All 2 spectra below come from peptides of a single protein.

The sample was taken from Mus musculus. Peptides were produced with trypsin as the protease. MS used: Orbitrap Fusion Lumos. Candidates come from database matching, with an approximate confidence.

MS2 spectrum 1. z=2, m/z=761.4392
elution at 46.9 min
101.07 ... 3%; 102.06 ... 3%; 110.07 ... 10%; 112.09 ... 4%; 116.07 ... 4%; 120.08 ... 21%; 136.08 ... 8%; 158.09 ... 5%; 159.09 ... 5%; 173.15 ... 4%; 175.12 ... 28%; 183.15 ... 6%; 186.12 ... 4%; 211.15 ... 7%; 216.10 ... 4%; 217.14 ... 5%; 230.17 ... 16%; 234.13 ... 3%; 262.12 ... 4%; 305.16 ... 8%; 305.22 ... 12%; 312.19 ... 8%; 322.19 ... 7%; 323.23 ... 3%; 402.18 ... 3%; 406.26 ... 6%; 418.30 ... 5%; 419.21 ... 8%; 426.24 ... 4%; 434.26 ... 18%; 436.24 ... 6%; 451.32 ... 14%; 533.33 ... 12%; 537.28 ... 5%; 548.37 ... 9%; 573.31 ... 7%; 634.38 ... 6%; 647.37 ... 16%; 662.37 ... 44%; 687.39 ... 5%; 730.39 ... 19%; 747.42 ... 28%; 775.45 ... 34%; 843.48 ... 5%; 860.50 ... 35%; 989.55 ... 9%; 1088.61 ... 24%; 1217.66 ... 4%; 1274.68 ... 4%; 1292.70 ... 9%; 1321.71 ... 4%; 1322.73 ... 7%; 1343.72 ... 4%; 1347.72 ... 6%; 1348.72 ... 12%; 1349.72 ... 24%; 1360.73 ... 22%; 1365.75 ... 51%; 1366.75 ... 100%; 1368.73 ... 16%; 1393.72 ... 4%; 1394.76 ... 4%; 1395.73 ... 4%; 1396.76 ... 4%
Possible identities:
  [+304.2071]-EVELPLTNFR	99%
Fragment ions: y1 = 175.12, y2 = 322.19, y3 = 436.24, y4 = 537.28, y6 = 747.42, y7 = 860.50, y8 = 989.55, y9 = 1088.61, b1 = 434.26, b2 = 533.33, b3 = 662.37, b4 = 775.45, y1-NH3 = 158.09, y2-NH3 = 305.16, y3-NH3 = 419.21, y6-NH3 = 730.39, y7-NH3 = 843.48, a1 = 406.26, int. LP-CO = 183.15, int. LP = 211.15, int. TN = 216.10, int. NF-CO = 234.13, int. NF = 262.12, int. PLT = 312.19, int. PLTN = 426.24, int. PLTNF = 573.31, Imm-E = 102.06, Imm-R-NH3 = 112.09, Imm-F = 120.08, tag ion = 305.22

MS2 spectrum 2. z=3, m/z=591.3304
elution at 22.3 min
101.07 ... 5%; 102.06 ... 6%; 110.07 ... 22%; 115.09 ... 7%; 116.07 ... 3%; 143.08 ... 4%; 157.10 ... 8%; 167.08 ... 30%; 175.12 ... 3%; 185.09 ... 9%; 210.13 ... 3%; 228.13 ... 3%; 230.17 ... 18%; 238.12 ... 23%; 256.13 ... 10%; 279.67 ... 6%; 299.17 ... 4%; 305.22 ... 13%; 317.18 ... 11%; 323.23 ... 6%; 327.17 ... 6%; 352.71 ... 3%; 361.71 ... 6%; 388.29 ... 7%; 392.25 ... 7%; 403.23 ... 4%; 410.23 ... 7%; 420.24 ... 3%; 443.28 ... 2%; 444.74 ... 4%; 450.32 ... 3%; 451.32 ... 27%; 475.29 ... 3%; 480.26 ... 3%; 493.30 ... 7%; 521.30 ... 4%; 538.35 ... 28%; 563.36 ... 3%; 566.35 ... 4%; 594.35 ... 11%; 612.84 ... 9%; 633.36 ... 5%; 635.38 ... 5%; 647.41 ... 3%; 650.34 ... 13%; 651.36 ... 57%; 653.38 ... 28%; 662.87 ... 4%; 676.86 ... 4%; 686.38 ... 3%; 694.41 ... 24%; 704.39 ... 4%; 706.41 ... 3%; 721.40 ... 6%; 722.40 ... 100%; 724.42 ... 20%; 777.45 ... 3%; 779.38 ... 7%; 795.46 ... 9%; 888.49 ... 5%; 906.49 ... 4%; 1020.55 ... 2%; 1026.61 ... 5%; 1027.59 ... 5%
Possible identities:
  [+304.2071]-STTGAPSAAADSK[+304.2071]	99%
Fragment ions: y1 = 451.32, y2 = 538.35, y3 = 653.38, y4 = 724.42, y5 = 795.46, b1 = 392.25, b2 = 493.30, b3 = 594.35, b4 = 651.36, b5 = 722.40, b7 = 906.49, y3-H2O = 635.38, y4-H2O = 706.41, y5-H2O = 777.45, b2-H2O = 475.29, b4-H2O = 633.36, b5-H2O = 704.39, b7-H2O = 888.49, a3 = 566.35, a5 = 694.41, int. AA-CO = 115.09, int. AA = 143.08, int. PS-CO = 157.10, int. PS-H2O = 167.08, int. PS = 185.09, int. APS-H2O = 238.12, int. APS = 256.13, int. TGAP = 327.17, tag ion = 305.22

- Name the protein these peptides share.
  E3 ubiquitin-protein ligase HECTD1 (Hectd1, Q69ZR2).